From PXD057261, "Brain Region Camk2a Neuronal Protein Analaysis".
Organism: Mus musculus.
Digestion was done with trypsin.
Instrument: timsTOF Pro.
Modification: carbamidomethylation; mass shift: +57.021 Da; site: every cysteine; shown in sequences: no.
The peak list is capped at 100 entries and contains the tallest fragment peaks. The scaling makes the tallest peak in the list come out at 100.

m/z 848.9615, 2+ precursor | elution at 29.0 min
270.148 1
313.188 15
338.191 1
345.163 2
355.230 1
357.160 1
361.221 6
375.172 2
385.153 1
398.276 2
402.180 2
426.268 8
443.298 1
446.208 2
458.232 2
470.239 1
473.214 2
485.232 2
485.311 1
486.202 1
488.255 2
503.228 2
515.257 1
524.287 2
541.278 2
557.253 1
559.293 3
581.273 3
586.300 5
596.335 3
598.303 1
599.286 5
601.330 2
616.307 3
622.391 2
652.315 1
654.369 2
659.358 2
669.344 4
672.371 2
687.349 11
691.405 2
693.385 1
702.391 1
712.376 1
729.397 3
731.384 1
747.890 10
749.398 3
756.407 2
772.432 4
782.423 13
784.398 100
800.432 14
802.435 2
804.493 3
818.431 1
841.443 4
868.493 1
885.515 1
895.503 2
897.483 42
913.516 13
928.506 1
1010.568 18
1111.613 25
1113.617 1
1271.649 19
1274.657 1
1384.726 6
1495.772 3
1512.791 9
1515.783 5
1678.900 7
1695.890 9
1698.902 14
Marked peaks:
ion	m/z
b3+	313.19
int. LCT-H2O	357.16
y3+	361.22
int. LCT	375.17
a4+	398.28
int. QLC	402.18
b4+	426.27
int. LCTL	488.26
int. QLCT	503.23
y4+	524.29
b5+	586.30
a6+	659.36
b6-H2O+	669.34
b6+	687.35
y12-H2O++	747.89
b7-H2O+	782.42
y6+	784.40
b7+	800.43
b8-H2O+	895.50
y7+	897.48
b8+	913.52
b9+	1010.57
y9+	1111.61
y10+	1271.65
y11+	1384.73
y12-NH3+	1495.77
y12+	1512.79
ID: ALQLCTLLPYYSVR - 99%
Modifications: only the fixed ones
Calculated monoisotopic mass: 1695.9018 Da
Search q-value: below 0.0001
Neutral mass: 1695.908 Da
Order not fixed by the main ion series: A1-L2, S12-R14